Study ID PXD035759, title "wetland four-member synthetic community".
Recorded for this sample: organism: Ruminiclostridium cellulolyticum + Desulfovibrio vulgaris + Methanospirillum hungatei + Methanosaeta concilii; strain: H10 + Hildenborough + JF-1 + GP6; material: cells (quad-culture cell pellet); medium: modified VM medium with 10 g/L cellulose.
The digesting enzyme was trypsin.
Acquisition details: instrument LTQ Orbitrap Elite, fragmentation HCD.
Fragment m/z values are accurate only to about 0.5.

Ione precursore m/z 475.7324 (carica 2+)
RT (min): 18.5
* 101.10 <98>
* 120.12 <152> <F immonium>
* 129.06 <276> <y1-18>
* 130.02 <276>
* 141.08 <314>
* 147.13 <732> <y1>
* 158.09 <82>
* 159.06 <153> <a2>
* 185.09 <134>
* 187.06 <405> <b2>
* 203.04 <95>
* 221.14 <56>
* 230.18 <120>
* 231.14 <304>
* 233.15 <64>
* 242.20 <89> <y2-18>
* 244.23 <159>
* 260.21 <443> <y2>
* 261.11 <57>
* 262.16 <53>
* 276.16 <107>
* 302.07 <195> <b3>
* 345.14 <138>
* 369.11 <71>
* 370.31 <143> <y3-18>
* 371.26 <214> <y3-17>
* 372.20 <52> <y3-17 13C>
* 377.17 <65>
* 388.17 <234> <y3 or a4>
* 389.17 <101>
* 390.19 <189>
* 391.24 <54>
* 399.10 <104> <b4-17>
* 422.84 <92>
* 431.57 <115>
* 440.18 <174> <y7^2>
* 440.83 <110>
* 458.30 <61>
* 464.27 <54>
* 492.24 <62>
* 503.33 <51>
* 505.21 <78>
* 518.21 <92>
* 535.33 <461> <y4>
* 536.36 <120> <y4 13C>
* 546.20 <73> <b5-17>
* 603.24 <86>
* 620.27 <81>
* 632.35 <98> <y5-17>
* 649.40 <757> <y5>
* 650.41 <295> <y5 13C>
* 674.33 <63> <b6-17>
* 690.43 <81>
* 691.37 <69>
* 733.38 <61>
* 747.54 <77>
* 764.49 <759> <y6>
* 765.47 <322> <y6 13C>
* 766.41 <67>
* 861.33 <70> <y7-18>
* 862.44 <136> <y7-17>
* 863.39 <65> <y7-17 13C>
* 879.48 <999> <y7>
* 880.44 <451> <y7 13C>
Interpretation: ADDNFQIK
Probability: 0.99
PTMs: none
Molecular formula: C41H63N11O15
Mass error: -0.3 ppm
Matched intensity: 68%
Residues the ladder does not order: F5-Q6